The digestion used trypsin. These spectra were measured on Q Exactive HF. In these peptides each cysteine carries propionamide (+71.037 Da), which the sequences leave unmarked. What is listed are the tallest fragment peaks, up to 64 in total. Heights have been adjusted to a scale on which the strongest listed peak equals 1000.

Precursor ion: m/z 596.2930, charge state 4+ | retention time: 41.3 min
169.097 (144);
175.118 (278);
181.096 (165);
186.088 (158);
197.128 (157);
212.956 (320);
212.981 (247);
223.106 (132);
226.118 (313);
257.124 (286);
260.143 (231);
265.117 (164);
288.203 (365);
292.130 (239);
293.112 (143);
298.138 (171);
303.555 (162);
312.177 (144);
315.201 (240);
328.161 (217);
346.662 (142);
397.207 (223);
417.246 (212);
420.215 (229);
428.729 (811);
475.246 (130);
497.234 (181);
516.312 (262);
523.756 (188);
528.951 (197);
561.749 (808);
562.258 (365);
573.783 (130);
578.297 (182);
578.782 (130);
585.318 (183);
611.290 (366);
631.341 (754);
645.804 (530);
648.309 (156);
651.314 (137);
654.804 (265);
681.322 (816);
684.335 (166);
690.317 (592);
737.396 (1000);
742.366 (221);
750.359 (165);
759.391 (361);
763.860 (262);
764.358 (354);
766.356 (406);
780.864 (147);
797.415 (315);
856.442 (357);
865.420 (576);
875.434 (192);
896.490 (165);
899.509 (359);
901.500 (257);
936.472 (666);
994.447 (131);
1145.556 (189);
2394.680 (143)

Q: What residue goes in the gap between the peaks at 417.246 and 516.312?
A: Gap 99.066: valine (V), residue mass 99.068.

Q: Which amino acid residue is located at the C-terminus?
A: Arginine (R)

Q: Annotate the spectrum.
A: y1 at 175.118, PQ internal at 226.118, y2 at 288.203, y3 at 417.246, y7-NH3++ at 420.215, y7++ at 428.729, b8++ at 497.234, y4 at 516.312, b9++ at 561.749, b10++ at 611.290, y5 at 631.341, b11-H2O++ at 645.804, b11++ at 654.804, b12-H2O++ at 681.322, b12++ at 690.317, b6 at 742.366, y6 at 759.391, b13++ at 763.860, b13++ iso1 at 764.358, y7 at 856.442

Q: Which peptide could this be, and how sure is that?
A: HRFTAENHEVSAFPQDVEIR
Reliability: 99%
Alternative assignments: none in contention

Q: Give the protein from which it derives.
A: Xylulose kinase (XYLB, Q3SYZ6), residues 390 to 409.

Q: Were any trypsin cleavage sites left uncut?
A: Missed cleavage count: 1; located after R2.

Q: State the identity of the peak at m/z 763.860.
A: The annotation at m/z 763.860 is b13++, which stands for the first 13 residues (HRFTAENHEVSAF), charge 2+.